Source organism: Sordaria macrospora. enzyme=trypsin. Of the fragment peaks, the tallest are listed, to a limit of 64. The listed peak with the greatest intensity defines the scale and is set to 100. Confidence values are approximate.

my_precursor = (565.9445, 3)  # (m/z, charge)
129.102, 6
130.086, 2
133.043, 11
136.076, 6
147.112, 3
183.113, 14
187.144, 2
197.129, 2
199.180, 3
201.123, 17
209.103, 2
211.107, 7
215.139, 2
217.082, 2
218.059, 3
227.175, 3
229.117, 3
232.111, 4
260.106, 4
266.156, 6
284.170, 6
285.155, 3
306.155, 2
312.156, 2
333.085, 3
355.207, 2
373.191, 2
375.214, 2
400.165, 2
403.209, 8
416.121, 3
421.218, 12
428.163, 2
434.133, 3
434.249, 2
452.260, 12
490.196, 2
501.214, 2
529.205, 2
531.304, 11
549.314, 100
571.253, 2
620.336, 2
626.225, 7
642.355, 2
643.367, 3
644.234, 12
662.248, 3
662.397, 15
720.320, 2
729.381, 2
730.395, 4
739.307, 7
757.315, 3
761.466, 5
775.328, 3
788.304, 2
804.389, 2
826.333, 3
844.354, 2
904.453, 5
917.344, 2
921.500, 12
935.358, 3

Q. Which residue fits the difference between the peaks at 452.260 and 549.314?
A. Gap of 97.054 observed, consistent with residue mass 97.053 for proline (P).

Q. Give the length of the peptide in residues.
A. Length: 15 residues.

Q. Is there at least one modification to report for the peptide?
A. Yes. Modification(s): carbamidomethylation on C4 and carbamidomethylation on C8.

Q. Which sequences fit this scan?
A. EVGC[+57.0215]DTIC[+57.0215]VIPPAHK
Posterior probability: 99%

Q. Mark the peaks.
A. y1-H2O = 129.102, y1-NH3 = 130.086, imm C(cam) = 133.043, y1 = 147.112, int. TI-CO = 187.144, int. TI-H2O = 197.129, a2 = 201.123, int. AH = 209.103, b2-H2O = 211.107, int. TI = 215.139, int. DT = 217.082, int. GC[+57.0215] = 218.059, b2 = 229.117, int. C[+57.0215]V-CO = 232.111, int. C[+57.0215]V = 260.106, y2 = 284.170, int. PAH = 306.155, int. GC[+57.0215]D = 333.085, y3 = 355.207, int. IC[+57.0215]V = 373.191, int. PPAH = 403.209, b4-H2O = 428.163, int. GC[+57.0215]DT = 434.133, y4-H2O = 434.249, y4 = 452.260, int. C[+57.0215]DTI = 490.196, y5 = 549.314, b6-H2O = 644.234, b6 = 662.248, y6 = 662.397, b7-H2O = 757.315, y7 = 761.466, b7 = 775.328, b8-H2O = 917.344, y8 = 921.500, b8 = 935.358

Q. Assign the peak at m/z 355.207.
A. m/z 355.207 is identified as y3, representing the last 3 residues (AHK), charge 1+.

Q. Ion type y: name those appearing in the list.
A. y1, y2, y3, y4, y5, y6, y7 and y8.